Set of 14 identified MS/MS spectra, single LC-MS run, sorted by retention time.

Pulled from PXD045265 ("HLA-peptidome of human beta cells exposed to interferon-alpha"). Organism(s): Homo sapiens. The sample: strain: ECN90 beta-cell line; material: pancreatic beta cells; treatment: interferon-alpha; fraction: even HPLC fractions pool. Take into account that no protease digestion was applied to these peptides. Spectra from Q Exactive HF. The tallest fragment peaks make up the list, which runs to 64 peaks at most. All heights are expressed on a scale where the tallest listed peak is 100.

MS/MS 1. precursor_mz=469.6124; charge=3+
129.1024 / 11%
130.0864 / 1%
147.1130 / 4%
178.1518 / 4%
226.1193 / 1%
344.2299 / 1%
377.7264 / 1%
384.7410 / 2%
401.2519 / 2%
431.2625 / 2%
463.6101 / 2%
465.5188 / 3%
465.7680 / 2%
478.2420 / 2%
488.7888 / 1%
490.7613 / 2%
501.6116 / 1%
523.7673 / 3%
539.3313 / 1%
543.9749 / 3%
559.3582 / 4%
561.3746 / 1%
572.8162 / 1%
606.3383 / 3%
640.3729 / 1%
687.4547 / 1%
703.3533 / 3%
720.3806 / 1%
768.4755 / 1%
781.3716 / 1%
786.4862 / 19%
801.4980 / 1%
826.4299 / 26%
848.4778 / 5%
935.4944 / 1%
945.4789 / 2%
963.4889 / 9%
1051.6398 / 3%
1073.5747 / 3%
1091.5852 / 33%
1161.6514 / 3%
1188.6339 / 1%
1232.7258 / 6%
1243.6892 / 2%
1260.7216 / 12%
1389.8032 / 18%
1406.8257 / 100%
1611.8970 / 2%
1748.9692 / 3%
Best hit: RAYSKNKKGQVK
P(correct): 99%
Alternatives: none in contention
Precursor error: -0.0 ppm
Matched intensity: 53%
Protein's organism: Homo sapiens
Labelled peaks:
mz,ion
129.1024,y1-H2O
130.0864,y1-NH3
147.1130,y1
344.2299,y6²⁺
401.2519,y7²⁺
431.2625,y4
463.6101,precursor-H2O³⁺
478.2420,b4
488.7888,b8²⁺
559.3582,y5
572.8162,b10-NH3²⁺
606.3383,b5
687.4547,y6
703.3533,b6-NH3
720.3806,b6
801.4980,y7
848.4778,b7
1161.6514,b10
1232.7258,y11-H2O
1243.6892,b11-NH3
1260.7216,b11
1406.8257,precursor

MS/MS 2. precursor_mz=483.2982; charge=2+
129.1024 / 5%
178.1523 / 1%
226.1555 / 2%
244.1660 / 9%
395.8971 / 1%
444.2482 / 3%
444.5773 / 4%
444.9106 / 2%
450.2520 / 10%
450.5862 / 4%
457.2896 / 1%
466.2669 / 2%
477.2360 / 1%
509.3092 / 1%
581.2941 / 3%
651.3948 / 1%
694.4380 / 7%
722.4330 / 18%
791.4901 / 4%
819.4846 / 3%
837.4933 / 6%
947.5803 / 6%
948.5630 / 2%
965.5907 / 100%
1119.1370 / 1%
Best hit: ATRKPPAPK
P(correct): 99%
Alternatives: none in contention
Precursor error: +0.0 ppm
Matched intensity: 77%
Labelled peaks:
mz,ion
129.1024,y1-H2O
226.1555,y2-H2O
244.1660,y2
457.2896,b4
509.3092,y5
651.3948,b6
694.4380,a7
722.4330,b7
791.4901,a8
819.4846,b8
965.5907,precursor

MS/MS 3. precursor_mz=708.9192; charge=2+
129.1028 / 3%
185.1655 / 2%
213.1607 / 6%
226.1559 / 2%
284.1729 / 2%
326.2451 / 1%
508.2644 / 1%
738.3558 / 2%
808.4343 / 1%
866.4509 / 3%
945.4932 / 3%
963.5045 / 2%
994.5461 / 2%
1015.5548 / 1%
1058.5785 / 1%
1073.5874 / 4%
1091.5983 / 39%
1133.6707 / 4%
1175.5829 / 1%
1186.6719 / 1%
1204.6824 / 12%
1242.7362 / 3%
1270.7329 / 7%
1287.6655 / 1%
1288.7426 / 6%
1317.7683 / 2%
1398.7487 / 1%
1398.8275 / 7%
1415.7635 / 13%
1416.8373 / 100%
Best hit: VLLPKKTESHHK
P(correct): 99%
Alternatives: none in contention
Precursor error: -0.7 ppm
Matched intensity: 83%
Labelled peaks:
mz,ion
129.1028,y1-H2O
185.1655,a2
213.1607,b2
284.1729,y2
326.2451,b3
508.2644,y4
738.3558,y6
866.4509,y7
994.5461,y8
1073.5874,y9-H2O
1091.5983,y9
1133.6707,b10
1186.6719,y10-H2O
1204.6824,y10
1242.7362,a11
1270.7329,b11
1317.7683,y11
1416.8373,precursor

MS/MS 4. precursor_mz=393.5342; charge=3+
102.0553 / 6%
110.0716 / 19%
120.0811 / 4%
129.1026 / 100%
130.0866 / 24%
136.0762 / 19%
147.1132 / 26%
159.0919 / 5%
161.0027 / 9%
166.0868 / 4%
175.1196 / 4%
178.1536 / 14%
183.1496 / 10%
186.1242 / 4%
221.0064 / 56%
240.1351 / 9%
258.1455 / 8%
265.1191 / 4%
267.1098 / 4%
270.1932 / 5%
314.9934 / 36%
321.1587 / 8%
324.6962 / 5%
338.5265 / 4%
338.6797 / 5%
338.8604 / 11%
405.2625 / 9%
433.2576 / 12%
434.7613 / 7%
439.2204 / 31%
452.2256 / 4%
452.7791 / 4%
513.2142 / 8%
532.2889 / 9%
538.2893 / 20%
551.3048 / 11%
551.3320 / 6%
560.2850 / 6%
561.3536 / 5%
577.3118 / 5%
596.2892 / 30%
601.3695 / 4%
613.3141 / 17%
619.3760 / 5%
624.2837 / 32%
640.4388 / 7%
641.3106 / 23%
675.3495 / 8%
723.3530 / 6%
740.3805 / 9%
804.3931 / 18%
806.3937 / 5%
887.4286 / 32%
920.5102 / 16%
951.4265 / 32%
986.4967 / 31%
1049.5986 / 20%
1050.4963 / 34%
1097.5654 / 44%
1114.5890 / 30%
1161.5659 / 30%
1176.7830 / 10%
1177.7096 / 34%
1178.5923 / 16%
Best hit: KVM[+15.9949]EHVYEK
P(correct): 99%
Alternatives: none in contention
Precursor error: +0.5 ppm
Matched intensity: 52%
Protein's organism: Homo sapiens
Labelled peaks:
mz,ion
102.0553,Imm-E
110.0716,Imm-H
129.1026,y1-H2O
130.0866,y1-NH3
136.0762,Imm-Y
147.1132,y1
258.1455,y2-H2O
321.1587,b5²⁺
439.2204,y3
452.2256,b7²⁺
513.2142,int VM[+15.9949]EH
538.2893,y4
577.3118,b5-CH4SO
613.3141,a5
624.2837,b5-NH3
641.3106,b5
675.3495,y5
723.3530,b6-NH3
740.3805,b6
804.3931,y6
887.4286,y7-CH4SO
951.4265,y7
986.4967,y8-CH4SO
1050.4963,y8
1178.5923,precursor

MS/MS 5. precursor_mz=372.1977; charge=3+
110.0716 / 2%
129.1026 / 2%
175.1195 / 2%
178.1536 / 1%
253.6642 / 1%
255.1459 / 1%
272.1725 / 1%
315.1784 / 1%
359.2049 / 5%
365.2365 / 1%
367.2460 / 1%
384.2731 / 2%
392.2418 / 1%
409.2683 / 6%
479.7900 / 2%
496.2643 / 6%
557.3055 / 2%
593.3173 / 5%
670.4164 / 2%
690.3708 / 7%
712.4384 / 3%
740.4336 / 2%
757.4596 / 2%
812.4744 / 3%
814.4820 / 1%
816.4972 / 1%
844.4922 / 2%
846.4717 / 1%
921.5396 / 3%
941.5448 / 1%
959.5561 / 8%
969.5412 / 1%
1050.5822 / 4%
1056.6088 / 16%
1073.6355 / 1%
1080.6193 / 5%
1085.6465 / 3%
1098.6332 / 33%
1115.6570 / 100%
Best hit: ARSLEVRHM[+15.9949]
P(correct): 90%
Alternatives: none in contention
Precursor error: -0.0 ppm
Matched intensity: 3%
Protein's organism: Homo sapiens
Labelled peaks:
mz,ion
110.0716,Imm-H
315.1784,b3
557.3055,b5
812.4744,b7

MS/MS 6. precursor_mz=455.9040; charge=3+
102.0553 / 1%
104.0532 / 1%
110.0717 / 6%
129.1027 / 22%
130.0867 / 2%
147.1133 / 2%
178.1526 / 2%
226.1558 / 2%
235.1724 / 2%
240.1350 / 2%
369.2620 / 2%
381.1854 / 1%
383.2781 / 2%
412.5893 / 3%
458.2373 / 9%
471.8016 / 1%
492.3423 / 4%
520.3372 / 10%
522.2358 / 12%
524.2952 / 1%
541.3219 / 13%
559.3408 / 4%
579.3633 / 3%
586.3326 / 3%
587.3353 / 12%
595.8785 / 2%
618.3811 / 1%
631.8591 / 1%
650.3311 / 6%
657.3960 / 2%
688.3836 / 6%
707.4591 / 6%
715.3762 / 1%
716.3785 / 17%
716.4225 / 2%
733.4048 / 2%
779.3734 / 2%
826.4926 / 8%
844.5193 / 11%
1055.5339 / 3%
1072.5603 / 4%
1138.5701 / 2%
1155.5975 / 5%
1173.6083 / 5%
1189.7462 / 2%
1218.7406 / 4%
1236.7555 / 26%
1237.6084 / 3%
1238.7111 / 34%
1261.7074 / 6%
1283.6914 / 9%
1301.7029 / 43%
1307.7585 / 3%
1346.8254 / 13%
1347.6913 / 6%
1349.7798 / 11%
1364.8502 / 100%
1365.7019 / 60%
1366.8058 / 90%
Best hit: RVISMEKGGNM[+15.9949]K
P(correct): 90%
Alternatives: none in contention
Precursor error: -0.2 ppm
Matched intensity: 28%
Labelled peaks:
mz,ion
102.0553,Imm-E
104.0532,Imm-M
129.1027,y1-H2O
130.0867,y1-NH3
147.1133,y1
369.2620,b3
381.1854,y7-H2O²⁺
458.2373,y5-CH4SO
522.2358,y5
559.3408,a5
586.3326,y6-CH4SO
587.3353,b5
650.3311,y6
688.3836,a6
715.3762,y7-CH4SO
716.3785,b6
779.3734,y7
1055.5339,b10-NH3
1072.5603,b10
1155.5975,b11-CH4SO
1365.7019,precursor
Probably mixed in: RLLHHKRIYK, 3+, precursor 455.29. Ions: b3 383.2781, b4 520.3372, y4 579.3633, b5 657.3960, y5 707.4591, y6 844.5193

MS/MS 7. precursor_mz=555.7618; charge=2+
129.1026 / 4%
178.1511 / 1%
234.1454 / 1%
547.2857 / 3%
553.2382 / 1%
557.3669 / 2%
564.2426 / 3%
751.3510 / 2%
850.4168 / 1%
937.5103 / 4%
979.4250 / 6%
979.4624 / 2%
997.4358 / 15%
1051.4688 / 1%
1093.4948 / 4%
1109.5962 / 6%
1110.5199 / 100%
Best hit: REYDGRSDL
P(correct): 90%
Alternatives: none in contention
Precursor error: -1.0 ppm
Matched intensity: 71%
Protein's organism: Homo sapiens
Labelled peaks:
mz,ion
547.2857,y5
564.2426,b4
979.4250,b8
1110.5199,precursor

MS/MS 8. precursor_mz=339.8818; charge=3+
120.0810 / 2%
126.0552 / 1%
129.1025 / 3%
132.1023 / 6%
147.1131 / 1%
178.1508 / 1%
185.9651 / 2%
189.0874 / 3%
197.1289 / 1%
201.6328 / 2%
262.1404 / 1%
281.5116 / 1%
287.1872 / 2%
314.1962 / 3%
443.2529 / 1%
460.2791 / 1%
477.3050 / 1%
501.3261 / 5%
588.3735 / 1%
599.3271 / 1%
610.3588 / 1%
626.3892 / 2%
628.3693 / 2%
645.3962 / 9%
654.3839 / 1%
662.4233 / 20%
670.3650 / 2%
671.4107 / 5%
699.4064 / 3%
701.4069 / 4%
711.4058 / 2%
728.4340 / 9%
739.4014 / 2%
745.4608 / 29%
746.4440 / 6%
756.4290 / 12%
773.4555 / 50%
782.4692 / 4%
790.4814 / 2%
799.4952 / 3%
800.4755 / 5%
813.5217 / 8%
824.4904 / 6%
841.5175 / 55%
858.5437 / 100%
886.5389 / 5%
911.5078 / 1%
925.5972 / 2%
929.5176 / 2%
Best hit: RRFKGQIL
P(correct): 99%
Alternatives: none in contention
Precursor error: -0.7 ppm
Matched intensity: 56%
Protein's organism: Homo sapiens
Labelled peaks:
mz,ion
120.0810,Imm-F
132.1023,y1
314.1962,b5-H2O²⁺
443.2529,b3-NH3
460.2791,b3
588.3735,b4
628.3693,b5-NH3
645.3962,b5
745.4608,a6
756.4290,b6-NH3
773.4555,b6
858.5437,a7
886.5389,b7

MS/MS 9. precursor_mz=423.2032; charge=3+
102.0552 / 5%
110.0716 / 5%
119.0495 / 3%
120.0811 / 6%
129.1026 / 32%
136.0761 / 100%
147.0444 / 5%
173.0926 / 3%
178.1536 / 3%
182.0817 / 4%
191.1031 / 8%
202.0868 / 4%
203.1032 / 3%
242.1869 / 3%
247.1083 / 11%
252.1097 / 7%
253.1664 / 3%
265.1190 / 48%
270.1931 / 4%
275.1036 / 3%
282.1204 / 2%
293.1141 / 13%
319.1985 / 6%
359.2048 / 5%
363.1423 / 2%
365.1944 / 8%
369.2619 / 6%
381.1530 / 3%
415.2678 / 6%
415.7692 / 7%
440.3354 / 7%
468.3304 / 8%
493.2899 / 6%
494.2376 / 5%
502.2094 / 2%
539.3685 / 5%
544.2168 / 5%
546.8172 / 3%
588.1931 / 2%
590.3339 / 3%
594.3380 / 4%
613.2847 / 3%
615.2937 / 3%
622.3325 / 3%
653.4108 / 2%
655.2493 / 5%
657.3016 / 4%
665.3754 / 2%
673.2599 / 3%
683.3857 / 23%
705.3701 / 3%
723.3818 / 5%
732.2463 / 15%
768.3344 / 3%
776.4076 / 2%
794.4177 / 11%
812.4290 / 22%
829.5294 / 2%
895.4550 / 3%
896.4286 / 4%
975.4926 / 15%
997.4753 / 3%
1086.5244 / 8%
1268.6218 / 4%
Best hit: YEYEGGHIKTA
P(correct): 99%
Alternatives: none in contention
Precursor error: -0.2 ppm
Matched intensity: 57%
Protein's organism: Homo sapiens
Labelled peaks:
mz,ion
102.0552,Imm-E
110.0716,Imm-H
136.0761,Imm-Y
173.0926,y2-H2O
191.1031,y2
242.1869,int IK
252.1097,int GGH
265.1190,a2
275.1036,b2-H2O
293.1141,b2
319.1985,y3
365.1944,int GGHI
381.1530,int EGGH
665.3754,y7-H2O
683.3857,y7
794.4177,y8-H2O
812.4290,y8
975.4926,y9
1086.5244,y10-H2O

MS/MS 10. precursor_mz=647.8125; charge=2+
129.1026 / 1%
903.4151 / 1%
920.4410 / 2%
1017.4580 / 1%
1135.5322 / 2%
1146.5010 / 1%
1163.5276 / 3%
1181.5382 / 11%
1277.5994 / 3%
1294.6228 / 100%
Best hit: RRWEYENEL
P(correct): 90%
Alternatives: none in contention
Precursor error: +0.2 ppm
Matched intensity: 88%
Protein's organism: Homo sapiens
Labelled peaks:
mz,ion
903.4151,b6-NH3
920.4410,b6
1017.4580,b7-NH3
1135.5322,a8
1146.5010,b8-NH3
1163.5276,b8
1294.6228,precursor

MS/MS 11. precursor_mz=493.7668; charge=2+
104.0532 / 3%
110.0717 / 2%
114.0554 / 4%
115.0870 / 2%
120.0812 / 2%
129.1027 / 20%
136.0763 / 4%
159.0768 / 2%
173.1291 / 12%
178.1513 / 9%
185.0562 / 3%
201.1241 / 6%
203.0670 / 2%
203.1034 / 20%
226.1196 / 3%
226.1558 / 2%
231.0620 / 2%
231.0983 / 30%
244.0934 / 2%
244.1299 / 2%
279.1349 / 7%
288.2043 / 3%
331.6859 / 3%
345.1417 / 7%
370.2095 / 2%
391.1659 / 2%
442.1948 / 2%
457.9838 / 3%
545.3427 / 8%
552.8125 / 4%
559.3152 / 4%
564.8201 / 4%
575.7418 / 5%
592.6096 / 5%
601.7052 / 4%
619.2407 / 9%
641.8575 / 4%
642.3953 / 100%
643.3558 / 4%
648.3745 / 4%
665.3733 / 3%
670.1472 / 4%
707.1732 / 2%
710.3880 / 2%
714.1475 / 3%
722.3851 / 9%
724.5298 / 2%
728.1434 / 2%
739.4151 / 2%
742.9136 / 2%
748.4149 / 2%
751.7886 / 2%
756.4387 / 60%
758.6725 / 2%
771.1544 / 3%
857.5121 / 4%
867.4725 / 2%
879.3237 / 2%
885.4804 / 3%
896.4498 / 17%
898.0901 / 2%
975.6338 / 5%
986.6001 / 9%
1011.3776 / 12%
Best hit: TENPGSIRI
P(correct): 99%
Alternatives: none in contention
Precursor error: -0.2 ppm
Matched intensity: 55%
Protein's organism: Homo sapiens
Labelled peaks:
mz,ion
173.1291,int SI-CO
201.1241,int SI
203.1034,a2
231.0983,b2
244.0934,int EN
288.2043,y2
345.1417,b3
370.2095,y7-NH3²⁺
442.1948,b4
545.3427,y5
642.3953,y6
739.4151,y7-NH3
756.4387,y7
867.4725,y8-H2O
885.4804,y8

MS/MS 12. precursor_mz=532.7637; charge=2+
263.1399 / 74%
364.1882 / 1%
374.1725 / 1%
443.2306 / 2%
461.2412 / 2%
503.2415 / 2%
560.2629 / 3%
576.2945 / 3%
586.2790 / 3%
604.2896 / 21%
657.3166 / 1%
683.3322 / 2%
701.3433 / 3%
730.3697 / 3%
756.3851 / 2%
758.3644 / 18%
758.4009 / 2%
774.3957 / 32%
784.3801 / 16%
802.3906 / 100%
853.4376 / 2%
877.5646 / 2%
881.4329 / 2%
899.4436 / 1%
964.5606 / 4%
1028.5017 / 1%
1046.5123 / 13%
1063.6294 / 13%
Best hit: SRMGATPTPF
P(correct): 99%
Alternatives: none in contention
Precursor error: +0.7 ppm
Matched intensity: 80%
Protein's organism: Homo sapiens
Labelled peaks:
mz,ion
263.1399,y2
364.1882,y3
443.2306,y4-H2O
461.2412,y4
503.2415,b5
576.2945,a6
586.2790,b6-H2O
604.2896,b6
683.3322,b7-H2O
701.3433,b7
774.3957,a8
784.3801,b8-H2O
802.3906,b8
881.4329,b9-H2O
899.4436,b9

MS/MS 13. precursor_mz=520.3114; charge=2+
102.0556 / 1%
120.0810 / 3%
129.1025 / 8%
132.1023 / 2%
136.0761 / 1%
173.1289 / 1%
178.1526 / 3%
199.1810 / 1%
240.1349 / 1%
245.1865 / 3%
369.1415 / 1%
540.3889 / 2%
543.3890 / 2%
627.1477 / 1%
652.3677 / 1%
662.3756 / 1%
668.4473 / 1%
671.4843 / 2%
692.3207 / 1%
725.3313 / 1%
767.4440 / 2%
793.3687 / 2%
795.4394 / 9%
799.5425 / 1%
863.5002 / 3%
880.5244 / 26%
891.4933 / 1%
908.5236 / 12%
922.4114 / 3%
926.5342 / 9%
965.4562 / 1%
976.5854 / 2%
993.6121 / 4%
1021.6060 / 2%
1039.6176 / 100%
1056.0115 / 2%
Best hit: [-17.0265]-QEQKKGLLI
P(correct): 99%
Alternatives: none in contention
Precursor error: +0.9 ppm
Matched intensity: 75%
Protein's organism: Homo sapiens
Labelled peaks:
mz,ion
102.0556,Imm-E
132.1023,y1
245.1865,y2
369.1415,b3
543.3890,y5
671.4843,y6
767.4440,a7
795.4394,b7
799.5425,y7
880.5244,a8
891.4933,b8-NH3
908.5236,b8
1039.6176,precursor

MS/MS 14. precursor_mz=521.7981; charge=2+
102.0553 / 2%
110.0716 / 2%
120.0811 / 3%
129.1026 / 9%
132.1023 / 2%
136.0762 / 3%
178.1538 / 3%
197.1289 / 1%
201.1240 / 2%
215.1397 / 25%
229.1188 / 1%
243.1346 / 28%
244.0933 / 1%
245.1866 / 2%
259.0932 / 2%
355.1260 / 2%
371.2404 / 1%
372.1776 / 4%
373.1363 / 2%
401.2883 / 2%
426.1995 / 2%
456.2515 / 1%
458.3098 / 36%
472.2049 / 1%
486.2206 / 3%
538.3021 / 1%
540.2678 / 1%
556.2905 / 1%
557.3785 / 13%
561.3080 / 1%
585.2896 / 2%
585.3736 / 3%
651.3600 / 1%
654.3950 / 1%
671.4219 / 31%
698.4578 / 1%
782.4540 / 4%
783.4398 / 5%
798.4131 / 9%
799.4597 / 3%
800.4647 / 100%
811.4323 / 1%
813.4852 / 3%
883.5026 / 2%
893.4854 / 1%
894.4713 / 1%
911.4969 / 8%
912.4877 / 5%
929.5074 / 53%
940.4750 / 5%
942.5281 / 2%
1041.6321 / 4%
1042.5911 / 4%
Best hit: ELVNEGRLL
P(correct): 95%
Alternatives: none in contention
Precursor error: -0.2 ppm
Matched intensity: 58%
Protein's organism: Homo sapiens
Labelled peaks:
mz,ion
102.0553,a1
132.1023,y1
215.1397,a2
243.1346,b2
244.0933,int NE
245.1866,y2
401.2883,y3
456.2515,b4
458.3098,y4
585.2896,b5
782.4540,y7-H2O
783.4398,y7-NH3
798.4131,b7
800.4647,y7
883.5026,a8
893.4854,b8-H2O
894.4713,b8-NH3
911.4969,b8
1042.5911,precursor